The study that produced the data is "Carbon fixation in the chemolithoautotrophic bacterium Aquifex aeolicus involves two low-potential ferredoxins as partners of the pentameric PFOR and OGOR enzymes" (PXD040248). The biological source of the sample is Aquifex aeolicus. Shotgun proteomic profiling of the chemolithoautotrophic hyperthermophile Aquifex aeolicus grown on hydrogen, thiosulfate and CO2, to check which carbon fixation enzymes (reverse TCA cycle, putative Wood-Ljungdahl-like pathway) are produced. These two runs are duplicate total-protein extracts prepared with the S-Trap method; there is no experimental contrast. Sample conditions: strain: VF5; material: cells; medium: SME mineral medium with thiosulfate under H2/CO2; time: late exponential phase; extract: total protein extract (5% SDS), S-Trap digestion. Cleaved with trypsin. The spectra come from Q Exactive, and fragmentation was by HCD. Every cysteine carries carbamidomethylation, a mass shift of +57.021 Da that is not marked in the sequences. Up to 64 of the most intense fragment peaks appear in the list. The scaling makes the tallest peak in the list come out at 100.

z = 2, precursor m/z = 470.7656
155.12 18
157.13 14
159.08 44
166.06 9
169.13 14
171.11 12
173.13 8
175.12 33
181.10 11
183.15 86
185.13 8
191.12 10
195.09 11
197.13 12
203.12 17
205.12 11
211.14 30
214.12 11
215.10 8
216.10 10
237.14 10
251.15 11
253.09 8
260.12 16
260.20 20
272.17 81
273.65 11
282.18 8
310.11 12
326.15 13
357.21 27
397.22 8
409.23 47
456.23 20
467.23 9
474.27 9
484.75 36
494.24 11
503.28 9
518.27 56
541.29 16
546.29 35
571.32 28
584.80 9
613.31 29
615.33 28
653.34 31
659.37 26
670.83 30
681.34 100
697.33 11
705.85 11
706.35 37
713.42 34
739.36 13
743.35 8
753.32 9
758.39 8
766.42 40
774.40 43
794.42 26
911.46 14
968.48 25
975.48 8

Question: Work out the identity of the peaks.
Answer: y2 260.20; b4 518.27; a5 653.34; b5 681.34; y6-H2O 766.42; b6 794.42

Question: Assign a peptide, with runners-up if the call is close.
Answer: RDFVYIK
How sure: 85%
Could also be: other - 15%

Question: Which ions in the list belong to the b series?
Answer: b4, b5 and b6.

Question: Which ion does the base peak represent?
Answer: For m/z 681.34, the assignment is b5: the first 5 residues (RDFVY), charge 1+.